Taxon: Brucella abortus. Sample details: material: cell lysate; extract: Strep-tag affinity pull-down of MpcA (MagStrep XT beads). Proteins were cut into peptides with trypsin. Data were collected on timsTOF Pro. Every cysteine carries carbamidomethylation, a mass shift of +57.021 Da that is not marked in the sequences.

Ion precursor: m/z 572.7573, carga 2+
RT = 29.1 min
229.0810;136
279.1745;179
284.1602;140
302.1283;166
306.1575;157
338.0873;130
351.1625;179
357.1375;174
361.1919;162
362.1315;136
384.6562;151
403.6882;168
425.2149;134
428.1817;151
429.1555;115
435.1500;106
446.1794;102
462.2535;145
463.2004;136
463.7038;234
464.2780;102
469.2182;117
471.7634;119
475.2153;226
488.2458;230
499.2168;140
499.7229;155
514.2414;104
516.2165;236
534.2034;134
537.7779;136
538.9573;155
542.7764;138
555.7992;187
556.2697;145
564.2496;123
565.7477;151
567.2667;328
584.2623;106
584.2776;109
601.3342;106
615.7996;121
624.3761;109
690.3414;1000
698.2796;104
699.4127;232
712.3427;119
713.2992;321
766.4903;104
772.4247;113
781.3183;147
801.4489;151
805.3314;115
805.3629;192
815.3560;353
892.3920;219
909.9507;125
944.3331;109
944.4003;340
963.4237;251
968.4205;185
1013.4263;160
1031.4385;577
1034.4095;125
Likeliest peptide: ISETM(+15.99)NFMR
Conf.: 80%
Close rivals: ISETMNFM(+15.99)R (15%)
The fragments leave the site open.
Organism: Brucella abortus
Measured neutral mass: 1143.500 Da
Assigned peaks, taking the likeliest candidate:
306.1575,y2
567.2667,y4
815.3560,y6
944.4003,y7
1031.4385,y8
516.2165,y8(2+)
463.7038,y7-H2O(2+)
1013.4263,y8-H2O
564.2496,precursor-NH3(2+)